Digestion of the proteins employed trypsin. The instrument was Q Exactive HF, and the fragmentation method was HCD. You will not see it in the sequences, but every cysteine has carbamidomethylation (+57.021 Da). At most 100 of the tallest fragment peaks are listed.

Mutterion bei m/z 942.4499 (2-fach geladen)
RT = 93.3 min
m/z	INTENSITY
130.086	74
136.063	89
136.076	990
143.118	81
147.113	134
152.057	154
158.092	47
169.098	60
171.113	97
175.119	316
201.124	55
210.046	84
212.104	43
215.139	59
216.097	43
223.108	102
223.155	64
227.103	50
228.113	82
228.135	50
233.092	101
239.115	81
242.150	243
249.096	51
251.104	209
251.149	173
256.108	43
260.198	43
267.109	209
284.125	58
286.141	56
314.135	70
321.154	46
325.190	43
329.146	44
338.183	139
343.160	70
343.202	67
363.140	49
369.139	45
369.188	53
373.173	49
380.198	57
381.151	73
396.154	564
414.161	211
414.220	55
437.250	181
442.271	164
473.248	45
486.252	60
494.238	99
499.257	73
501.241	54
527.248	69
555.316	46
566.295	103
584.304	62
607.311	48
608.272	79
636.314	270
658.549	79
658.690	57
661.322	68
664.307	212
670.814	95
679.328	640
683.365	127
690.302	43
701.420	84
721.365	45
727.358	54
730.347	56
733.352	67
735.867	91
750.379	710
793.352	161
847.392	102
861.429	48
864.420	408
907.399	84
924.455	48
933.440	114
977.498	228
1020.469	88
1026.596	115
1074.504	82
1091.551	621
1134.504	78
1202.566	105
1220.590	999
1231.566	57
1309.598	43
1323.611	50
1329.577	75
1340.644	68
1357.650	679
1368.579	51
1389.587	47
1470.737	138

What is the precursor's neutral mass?
In daltons, 1882.885, from (m/z − 1.00728) × 2.

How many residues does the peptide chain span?
15 residues.

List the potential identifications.
YSYLHENLNPSEVYR (very high)

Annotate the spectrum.
y1+	175.119
y2+	338.183
y3+	437.250
y4+	566.295
y6+	750.379
y7+	864.420
y8+	977.498
y9+	1091.551
y10+	1220.590
y11+	1357.650
y11++	679.328
y12+	1470.737
y12++	735.867
b2+	251.104
b3+	414.161
b4+	527.248
b5+	664.307
b6+	793.352
b7+	907.399
b8+	1020.469
b9+	1134.504
b10+	1231.566
y1-NH3+	158.092
y2-NH3+	321.154
y6-NH3+	733.352
y7-NH3+	847.392
y9-NH3+	1074.504
y10-H2O+	1202.566
y11-NH3+	1340.644
y11-NH3++	670.814
y12-NH3++	727.358
b2-H2O+	233.092
b3-H2O+	396.154
a2+	223.108
a4+	499.257
a5+	636.314
precursor-H2O++	933.440
NP internal	212.104
LH-CO internal	223.155
NL internal	228.135
HE-CO internal	239.115
HE-H2O internal	249.096
LH internal	251.149
HE internal	267.109
PSE internal	314.135
HEN-H2O internal	363.140
HEN internal	381.151
LHEN internal	494.238
imm Y	136.076

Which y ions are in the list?
y1, y2, y3, y4, y6, y7, y8, y9, y10, y11 and y12.

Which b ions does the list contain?
b2, b3, b4, b5, b6, b7, b8, b9 and b10.

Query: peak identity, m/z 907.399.
The ion b7+ accounts for m/z 907.399: the first 7 residues (YSYLHEN), charge 1+.

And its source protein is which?
Probable delta-1-pyrroline-5-carboxylate synthase (alh-13, P54889, Caenorhabditis elegans), residues 775 to 789.